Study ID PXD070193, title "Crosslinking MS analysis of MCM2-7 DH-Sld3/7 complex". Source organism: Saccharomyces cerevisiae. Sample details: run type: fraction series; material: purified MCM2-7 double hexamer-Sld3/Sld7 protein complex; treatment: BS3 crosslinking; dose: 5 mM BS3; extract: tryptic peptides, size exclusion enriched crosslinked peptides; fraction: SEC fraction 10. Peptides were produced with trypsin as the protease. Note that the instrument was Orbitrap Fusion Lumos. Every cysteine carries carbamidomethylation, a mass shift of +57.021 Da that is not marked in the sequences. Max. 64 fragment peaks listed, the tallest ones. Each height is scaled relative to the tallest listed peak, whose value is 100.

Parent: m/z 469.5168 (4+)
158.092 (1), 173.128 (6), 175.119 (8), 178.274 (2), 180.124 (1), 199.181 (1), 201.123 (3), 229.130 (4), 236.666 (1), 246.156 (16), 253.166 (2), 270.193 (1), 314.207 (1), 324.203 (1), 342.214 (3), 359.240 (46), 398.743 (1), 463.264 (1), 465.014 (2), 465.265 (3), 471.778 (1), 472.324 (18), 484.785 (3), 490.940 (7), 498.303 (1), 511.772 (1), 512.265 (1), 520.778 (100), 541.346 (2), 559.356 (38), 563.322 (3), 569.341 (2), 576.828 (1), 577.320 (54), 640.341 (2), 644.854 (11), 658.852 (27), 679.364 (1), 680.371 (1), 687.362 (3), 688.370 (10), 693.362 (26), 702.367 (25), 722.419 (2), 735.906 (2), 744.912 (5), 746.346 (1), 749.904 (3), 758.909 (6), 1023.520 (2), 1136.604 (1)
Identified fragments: 158.092 = y1-NH3 | 173.128 = int(SL-CO) | 175.119 = y1 | 180.124 = y3^2 | 201.123 = int(SL) | 229.130 = y2-NH3 | 236.666 = y4^2 | 246.156 = y2 | 253.166 = b2-NH3 | 270.193 = b2 | 314.207 = int(SLL) | 342.214 = y3-NH3 | 359.240 = y3 | 398.743 = b7^2 | 463.264 = b8^2 | 465.014 = p-H2O^4 | 465.265 = p-NH3^4 | 472.324 = y4 | 498.303 = b4 | 511.772 = b9-H2O^2 | 512.265 = b9-NH3^2 | 520.778 = b9^2 | 541.346 = y5-H2O | 559.356 = y5 | 569.341 = b5 | 577.320 = b10^2 | 644.854 = y11-H2O^2 | 658.852 = b11^2 | 680.371 = y12-H2O^2 | 693.362 = b12-H2O^2 | 702.367 = b12^2 | 722.419 = y6 | 749.904 = b13-H2O^2 | 758.909 = b13^2 | 1023.520 = b9-NH3 | 1136.604 = b10-NH3
Matches:
1. IREVAAREDLYSLLAR, 0.99
PTMs: none; Matched intensity: 91%; Taxon: Saccharomyces cerevisiae; Neutral mass: 1874.038 Da; Stretches of unproven order: I1-R2, E3-V4, A6-R7